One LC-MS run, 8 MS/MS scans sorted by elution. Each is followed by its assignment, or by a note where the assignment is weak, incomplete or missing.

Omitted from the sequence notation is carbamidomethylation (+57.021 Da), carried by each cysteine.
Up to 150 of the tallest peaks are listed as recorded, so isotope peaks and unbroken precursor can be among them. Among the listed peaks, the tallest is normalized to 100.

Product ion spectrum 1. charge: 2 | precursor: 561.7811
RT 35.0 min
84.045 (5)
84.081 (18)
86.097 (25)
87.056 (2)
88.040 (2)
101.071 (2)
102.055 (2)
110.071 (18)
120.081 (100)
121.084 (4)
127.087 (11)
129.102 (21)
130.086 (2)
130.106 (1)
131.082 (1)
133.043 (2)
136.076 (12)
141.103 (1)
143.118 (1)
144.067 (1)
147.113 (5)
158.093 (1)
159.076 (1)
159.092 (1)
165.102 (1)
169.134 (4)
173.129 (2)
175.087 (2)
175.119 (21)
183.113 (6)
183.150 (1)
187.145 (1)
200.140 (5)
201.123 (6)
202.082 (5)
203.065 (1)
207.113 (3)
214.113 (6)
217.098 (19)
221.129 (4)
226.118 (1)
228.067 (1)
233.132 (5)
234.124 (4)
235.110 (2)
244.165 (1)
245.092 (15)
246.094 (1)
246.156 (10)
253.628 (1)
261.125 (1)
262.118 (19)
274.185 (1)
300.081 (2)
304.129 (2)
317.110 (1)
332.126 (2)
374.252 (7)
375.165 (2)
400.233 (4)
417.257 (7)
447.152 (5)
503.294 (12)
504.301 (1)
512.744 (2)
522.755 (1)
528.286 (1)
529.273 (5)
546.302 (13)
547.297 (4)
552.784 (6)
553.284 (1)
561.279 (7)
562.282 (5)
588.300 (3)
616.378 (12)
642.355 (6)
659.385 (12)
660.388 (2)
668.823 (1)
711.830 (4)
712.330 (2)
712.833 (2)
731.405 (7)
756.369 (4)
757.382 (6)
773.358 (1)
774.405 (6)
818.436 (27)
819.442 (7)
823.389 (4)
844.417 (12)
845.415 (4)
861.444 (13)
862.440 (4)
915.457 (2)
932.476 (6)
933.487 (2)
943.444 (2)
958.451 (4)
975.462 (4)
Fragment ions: y1 (175.119), y2 (246.156), y3 (417.257), y4 (546.302), y5 (659.385), y6 (774.405), y7 (861.444), b2 (262.118), y1-17 (158.093), y3-17 (400.233), y4-18 (528.286), y4-17 (529.273), y5-17 (642.355), y6-17 (757.382), y7-17 (844.417), y8-17 (958.451), b2-17 (245.092), b3-17 (332.126), b4-17 (447.152), a2 (234.124), precursor-18^2 (552.784), int(NS) (202.082), int(SD) (203.065), int(NSD) (317.110), imm(E-18) (84.045), imm(L/I) (86.097), imm(N) (87.056), imm(D) (88.040), imm(E) (102.055), imm(F) (120.081), imm(F) 13C (121.084), b2-17 13C (246.094), precursor-18^2 13C (553.284), y5 13C (660.388), y7-17 13C (845.415), y7 13C (862.440)
Rank 1: FNSDLEK[Carbamyl]AR (very likely, 90%)
Mods: carbamylation on K7 | Molecular formula: C47H75N15O17 | Precursor error: +1.0 ppm | Protein's organism: Dreissena polymorpha | Order taken from the database: F1-N2

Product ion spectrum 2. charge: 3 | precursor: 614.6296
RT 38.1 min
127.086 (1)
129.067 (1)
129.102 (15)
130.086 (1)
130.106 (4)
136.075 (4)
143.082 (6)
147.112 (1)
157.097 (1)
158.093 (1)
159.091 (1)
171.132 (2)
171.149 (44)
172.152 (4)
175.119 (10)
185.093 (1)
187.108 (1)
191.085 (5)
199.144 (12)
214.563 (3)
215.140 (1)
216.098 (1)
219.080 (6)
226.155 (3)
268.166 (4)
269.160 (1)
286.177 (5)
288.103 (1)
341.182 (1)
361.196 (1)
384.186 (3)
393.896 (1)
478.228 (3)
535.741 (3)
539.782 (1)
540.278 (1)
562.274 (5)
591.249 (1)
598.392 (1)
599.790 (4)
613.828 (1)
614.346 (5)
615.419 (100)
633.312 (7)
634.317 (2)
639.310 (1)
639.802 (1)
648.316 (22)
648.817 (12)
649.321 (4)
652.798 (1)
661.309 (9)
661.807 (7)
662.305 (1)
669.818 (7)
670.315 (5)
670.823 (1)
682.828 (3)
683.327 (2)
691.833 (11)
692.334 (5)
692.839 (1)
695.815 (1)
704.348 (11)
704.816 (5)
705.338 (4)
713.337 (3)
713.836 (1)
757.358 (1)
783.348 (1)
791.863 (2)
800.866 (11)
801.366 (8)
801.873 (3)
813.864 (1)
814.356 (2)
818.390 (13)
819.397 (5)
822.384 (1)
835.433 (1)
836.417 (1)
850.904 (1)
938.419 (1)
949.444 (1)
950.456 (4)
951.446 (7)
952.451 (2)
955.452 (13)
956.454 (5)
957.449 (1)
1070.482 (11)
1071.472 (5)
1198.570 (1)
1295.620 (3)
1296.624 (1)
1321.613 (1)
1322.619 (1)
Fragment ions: -
Rank 1: no peptide assigned

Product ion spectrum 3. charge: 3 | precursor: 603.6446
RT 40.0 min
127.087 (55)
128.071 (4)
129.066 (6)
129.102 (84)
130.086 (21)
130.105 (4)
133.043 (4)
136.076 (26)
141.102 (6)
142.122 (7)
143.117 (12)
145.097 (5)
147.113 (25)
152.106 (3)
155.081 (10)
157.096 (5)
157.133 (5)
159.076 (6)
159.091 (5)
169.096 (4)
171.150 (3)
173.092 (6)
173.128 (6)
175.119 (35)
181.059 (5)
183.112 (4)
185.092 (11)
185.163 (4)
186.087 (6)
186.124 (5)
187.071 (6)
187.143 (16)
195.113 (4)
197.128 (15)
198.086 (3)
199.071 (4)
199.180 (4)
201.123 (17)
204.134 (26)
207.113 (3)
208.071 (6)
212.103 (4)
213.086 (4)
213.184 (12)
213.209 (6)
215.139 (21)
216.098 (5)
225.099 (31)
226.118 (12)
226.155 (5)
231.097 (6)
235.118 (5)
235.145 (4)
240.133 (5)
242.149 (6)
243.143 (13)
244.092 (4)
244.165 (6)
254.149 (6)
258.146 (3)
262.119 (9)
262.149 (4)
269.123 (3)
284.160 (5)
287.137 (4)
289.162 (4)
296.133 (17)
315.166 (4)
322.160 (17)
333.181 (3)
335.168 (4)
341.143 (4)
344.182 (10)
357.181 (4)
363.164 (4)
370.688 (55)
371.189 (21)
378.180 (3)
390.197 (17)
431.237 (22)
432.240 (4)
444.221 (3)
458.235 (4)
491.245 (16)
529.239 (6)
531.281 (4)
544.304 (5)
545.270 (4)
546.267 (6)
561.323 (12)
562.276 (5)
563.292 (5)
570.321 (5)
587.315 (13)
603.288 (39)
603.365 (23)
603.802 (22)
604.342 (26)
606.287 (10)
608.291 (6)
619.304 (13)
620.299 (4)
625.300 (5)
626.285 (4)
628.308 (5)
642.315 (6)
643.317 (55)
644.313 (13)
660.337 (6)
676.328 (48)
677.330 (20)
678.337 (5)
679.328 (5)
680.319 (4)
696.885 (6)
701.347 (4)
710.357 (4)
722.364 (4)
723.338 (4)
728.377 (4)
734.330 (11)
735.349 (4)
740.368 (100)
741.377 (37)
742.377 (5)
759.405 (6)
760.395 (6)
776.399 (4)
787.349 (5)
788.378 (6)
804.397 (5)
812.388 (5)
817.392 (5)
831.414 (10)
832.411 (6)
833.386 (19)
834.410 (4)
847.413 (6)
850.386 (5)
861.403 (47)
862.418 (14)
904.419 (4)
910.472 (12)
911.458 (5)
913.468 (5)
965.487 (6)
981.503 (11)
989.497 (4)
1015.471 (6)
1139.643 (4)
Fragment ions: y1 (147.113), y2 (204.134), y4 (390.197), y5 (491.245), y7 (619.304), y8 (676.328), y10 (861.403), b2 (215.139), b6 (531.281), b15^2 (710.357), y1-18 (129.102), y1-17 (130.086), y2-18 (186.124), y3-18 (315.166), y9-17 (787.349), y11-17 (1015.471), b2-18 (197.128), b7-18 (660.337), b8-18 (759.405), a2 (187.143), int(GGA) (186.087), int(TGG-18) (198.086), int(TGG) (216.098), int(GEG) (244.092), int(GGF) (262.119), int(TGGF) (363.164), y1-18 13C (130.105), y8 13C (677.330), y8 13C2 (678.337)
Rank 1: LTTTGGFVK[Carbamyl]GQGGATGEGK (very likely, 90%)
Mods: carbamylation on K9 | Molecular formula: C76H125N23O28 | Precursor error: +3.1 ppm | Protein's organism: Dreissena polymorpha | Order taken from the database: L1-T2, T3-G6, F7-K9, G10-Q11, G13-A14, G16-E17

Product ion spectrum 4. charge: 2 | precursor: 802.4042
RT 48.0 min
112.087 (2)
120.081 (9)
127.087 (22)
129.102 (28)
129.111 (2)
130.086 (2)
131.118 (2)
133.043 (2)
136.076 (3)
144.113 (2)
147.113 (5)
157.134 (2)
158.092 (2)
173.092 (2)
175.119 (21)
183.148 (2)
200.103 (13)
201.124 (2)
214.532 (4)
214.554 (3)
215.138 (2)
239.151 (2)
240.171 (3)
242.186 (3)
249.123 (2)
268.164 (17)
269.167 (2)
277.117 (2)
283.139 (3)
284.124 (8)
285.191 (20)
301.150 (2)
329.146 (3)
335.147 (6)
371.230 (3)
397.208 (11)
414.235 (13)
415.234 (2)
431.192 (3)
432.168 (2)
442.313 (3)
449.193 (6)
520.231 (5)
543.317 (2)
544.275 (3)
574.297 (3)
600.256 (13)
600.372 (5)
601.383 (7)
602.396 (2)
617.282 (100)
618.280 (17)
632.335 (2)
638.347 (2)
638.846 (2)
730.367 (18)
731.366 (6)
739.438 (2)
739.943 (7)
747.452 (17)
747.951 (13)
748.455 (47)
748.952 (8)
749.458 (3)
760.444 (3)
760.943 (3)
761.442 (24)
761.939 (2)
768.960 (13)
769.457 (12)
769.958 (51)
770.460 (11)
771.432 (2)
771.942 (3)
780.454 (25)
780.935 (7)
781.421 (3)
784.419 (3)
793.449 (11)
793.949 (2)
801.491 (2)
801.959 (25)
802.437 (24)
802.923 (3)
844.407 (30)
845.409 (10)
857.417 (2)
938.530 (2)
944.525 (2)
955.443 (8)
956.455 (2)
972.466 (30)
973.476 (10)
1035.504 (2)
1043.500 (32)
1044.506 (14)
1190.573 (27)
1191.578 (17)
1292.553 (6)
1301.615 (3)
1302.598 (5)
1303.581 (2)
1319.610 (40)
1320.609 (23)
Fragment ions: y1 (175.119), y2 (335.147), y3 (449.193), y4 (520.231), y5 (617.282), y6 (730.367), y7 (844.407), y8 (972.466), y9 (1043.500), y10 (1190.573), y11 (1319.610), b2 (285.191), b3 (414.235), b5 (632.335), y1-17 (158.092), y3-17 (432.168), y5-17 (600.256), y8-17 (955.443), y11-18 (1301.615), y11-17 (1302.598), b2-17 (268.164), b3-17 (397.208), b4-17 (544.275), b7-17 (857.417), int(AQ) (200.103), int(EF-28) (249.123), int(EF) (277.117), int(PAN) (283.139), int(K[Carbamyl]E) (301.150), imm(R-17) (112.087), imm(F) (120.081), imm(C(cam)) (133.043), b2-17 13C (269.167), y5 13C (618.280), y6 13C (731.366), y7 13C (845.409), y8 13C (973.476), y9 13C (1044.506), y10 13C (1191.578), y11 13C (1320.609)
Rank 1: IK[Carbamyl]EFAQNLPANCR (very likely, 85%)
Mods: carbamylation on K2 | Molecular formula: C68H110N22O21S | Precursor error: +0.1 ppm | Protein's organism: Dreissena polymorpha | Order taken from the database: I1-K2

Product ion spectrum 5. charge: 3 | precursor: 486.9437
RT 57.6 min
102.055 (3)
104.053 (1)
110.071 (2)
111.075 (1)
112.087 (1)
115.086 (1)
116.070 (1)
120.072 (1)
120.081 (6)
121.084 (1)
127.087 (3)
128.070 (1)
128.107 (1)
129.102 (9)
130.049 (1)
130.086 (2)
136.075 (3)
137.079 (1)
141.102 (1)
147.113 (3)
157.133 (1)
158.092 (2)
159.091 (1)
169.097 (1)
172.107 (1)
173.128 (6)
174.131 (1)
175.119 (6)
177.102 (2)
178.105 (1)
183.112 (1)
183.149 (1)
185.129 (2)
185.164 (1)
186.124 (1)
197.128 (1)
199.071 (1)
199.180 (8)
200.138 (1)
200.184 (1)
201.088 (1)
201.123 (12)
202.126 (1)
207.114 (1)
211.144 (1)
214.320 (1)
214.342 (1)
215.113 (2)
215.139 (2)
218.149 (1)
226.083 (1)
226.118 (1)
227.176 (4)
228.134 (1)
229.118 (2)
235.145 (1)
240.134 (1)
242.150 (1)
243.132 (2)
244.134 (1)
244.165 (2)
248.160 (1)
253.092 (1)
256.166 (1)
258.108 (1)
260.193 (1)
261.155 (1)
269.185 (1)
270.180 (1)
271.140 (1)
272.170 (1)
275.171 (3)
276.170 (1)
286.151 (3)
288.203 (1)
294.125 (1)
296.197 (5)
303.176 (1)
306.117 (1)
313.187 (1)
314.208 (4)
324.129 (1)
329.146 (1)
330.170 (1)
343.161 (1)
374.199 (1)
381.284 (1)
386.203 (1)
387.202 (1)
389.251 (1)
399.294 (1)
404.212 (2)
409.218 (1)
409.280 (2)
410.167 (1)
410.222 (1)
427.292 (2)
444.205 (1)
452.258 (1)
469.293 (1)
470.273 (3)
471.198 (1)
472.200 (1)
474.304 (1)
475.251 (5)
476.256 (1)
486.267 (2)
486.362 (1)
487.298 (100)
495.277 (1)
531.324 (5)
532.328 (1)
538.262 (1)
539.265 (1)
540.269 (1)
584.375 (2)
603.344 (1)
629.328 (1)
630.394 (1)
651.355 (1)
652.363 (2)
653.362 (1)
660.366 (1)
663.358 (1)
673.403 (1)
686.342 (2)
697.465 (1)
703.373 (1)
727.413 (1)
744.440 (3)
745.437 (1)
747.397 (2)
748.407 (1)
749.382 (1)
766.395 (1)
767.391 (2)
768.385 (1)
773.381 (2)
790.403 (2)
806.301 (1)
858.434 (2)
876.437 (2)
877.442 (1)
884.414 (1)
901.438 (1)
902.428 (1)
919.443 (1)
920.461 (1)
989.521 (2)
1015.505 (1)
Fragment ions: -
Rank 1: not identified

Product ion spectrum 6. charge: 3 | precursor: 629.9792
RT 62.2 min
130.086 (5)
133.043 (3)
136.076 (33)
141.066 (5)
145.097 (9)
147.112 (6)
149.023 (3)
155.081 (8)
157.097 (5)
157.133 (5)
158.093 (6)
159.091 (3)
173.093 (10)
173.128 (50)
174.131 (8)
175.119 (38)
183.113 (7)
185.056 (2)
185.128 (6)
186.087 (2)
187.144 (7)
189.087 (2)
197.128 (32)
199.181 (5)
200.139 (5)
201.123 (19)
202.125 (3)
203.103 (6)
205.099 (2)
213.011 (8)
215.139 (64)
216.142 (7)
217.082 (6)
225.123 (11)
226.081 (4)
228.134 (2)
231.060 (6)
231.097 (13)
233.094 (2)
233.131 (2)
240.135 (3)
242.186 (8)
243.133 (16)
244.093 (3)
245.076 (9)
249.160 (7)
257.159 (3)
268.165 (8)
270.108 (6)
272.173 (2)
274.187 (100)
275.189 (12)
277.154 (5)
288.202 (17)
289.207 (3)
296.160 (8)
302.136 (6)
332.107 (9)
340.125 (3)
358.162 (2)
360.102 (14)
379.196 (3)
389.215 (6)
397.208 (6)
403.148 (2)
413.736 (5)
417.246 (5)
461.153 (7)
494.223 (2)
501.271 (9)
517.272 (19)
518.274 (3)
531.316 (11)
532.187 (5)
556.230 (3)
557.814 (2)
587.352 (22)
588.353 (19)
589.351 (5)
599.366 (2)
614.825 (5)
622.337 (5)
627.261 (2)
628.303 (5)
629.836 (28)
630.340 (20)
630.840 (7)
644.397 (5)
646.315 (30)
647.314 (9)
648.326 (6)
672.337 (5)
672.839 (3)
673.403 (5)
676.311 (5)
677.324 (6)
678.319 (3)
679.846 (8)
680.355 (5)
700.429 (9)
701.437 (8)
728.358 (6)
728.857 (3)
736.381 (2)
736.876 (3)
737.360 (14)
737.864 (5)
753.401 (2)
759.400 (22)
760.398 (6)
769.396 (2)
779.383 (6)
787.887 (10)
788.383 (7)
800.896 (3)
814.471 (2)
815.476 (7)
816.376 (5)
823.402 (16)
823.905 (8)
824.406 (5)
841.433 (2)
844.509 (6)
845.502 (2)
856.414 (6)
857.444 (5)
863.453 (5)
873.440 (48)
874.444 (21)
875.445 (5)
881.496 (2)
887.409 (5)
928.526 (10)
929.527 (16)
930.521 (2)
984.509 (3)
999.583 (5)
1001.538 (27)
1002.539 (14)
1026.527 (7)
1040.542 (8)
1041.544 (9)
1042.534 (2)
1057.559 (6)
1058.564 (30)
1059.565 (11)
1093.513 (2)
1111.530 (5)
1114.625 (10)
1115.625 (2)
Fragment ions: y1 (175.119), y2 (274.187), y3 (389.215), y4 (517.272), y5 (646.315), y6 (759.400), y7 (873.440), y8 (1001.538), y8^2 (501.271), y9 (1114.625), y9^2 (557.814), y10^2 (622.337), y11^2 (679.846), y12^2 (737.360), y13^2 (787.887), y14^2 (823.402), b2 (243.133), b8 (887.409), y1-17 (158.093), y2-17 (257.159), y5-18 (628.303), y7-17 (856.414), y8-17 (984.509), y12-18^2 (728.358), b2-18 (225.123), b3-18 (296.160), b4-18 (397.208), b6-18 (627.261), b10-18 (1111.530), b12-18^2 (677.324), a2 (215.139), int(AT-28) (145.097), int(AT-18) (155.081), int(LA-28) (157.133), int(AT) (173.093), int(LA) (185.128), int(TD-28) (189.087), int(NI-28) (200.139), int(TD) (217.082), int(NI) (228.134), int(DD) (231.060), int(LK) (242.186), int(QD) (244.093), int(DE) (245.076), int(TDD) (332.107), int(DEL) (358.162), int(DDE) (360.102), int(ATDD) (403.148), int(TDDE) (461.153), a2 13C (216.142), y2 13C (275.189), y4 13C (518.274), y5 13C (647.314), y12-18^2 13C (728.857), y12^2 13C (737.864), y6 13C (760.398), y13^2 13C (788.383), y14^2 13C (823.905), y14^2 13C2 (824.406), y7 13C (874.444), y7 13C2 (875.445), y8 13C (1002.539), y9 13C (1115.625)
Rank 1: ELATDDELKNIEQDVR (likely, 75%)

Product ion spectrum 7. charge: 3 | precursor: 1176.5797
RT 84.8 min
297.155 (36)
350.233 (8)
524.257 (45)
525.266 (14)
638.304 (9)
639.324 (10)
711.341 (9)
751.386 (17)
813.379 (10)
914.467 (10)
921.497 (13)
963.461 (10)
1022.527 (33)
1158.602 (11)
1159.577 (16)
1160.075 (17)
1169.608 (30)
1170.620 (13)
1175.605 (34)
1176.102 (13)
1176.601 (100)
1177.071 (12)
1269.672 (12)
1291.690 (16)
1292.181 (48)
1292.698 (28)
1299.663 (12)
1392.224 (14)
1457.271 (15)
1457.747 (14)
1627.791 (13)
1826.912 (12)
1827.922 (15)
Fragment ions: y4 (524.257), y5 (638.304), y6 (751.386), y8 (921.497), y9 (1022.527), y10 (1169.608), y16 (1826.912), y21^2 (1159.577), b6 (711.341), b9-18 (963.461), int(PAQ) (297.155), int(PAQWGV) (639.324), y21^2 13C (1160.075), y10 13C (1170.620), y16 13C (1827.922)
Rank 1: LDPAQWGVNVQPYSGSPANFEVFTGLLNPHDR picked at isotope +2 (likely, 80%) / LDPAQWGVN[Deamidated]VQPYSGSPANFEVFTGLLNPHDR picked at isotope +1 (long shot, 5%)
The extra dalton could be deamidation or an isotope peak.
Protein's organism: Dreissena polymorpha

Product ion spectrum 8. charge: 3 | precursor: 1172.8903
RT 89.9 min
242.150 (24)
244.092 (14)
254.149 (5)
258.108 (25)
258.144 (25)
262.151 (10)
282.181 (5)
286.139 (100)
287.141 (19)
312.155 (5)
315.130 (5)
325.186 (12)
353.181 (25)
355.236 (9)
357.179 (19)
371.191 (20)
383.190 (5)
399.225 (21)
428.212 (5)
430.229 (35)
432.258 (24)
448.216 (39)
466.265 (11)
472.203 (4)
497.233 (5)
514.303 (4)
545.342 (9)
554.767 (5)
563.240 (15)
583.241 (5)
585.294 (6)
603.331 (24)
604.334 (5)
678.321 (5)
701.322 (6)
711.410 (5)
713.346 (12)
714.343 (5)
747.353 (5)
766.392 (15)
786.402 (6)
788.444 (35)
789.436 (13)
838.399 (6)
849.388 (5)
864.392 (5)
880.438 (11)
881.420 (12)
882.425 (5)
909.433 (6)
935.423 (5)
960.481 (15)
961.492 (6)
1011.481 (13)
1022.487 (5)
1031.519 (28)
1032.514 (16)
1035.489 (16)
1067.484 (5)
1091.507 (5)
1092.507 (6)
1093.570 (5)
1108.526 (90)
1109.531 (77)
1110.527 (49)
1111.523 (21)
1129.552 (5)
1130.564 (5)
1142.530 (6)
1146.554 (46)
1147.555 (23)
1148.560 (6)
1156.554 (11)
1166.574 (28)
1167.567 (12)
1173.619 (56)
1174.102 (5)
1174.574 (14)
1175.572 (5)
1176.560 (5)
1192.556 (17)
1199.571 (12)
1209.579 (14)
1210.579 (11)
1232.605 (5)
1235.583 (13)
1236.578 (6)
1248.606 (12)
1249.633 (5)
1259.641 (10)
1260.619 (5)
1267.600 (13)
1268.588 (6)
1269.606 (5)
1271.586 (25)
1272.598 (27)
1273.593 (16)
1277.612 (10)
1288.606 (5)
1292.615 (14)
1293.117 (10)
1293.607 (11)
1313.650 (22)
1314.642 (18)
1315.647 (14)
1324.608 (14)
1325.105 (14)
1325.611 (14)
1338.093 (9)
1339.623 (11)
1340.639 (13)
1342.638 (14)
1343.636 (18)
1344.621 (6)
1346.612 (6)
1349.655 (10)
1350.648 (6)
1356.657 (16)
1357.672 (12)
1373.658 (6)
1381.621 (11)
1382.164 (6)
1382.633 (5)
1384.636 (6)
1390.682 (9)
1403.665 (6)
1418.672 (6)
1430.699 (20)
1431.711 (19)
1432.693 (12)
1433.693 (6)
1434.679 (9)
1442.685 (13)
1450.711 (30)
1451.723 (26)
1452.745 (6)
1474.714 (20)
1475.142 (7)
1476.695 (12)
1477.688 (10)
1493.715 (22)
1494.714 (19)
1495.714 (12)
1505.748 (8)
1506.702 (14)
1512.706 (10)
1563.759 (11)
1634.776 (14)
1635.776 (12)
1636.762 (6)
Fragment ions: -
Rank 1: unknown

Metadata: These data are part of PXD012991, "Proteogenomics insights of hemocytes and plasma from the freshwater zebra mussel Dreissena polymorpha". Organism of origin: Dreissena polymorpha. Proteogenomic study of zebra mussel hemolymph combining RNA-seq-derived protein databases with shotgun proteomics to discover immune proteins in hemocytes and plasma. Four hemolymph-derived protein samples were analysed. The digest was prepared with trypsin. Run on Q Exactive.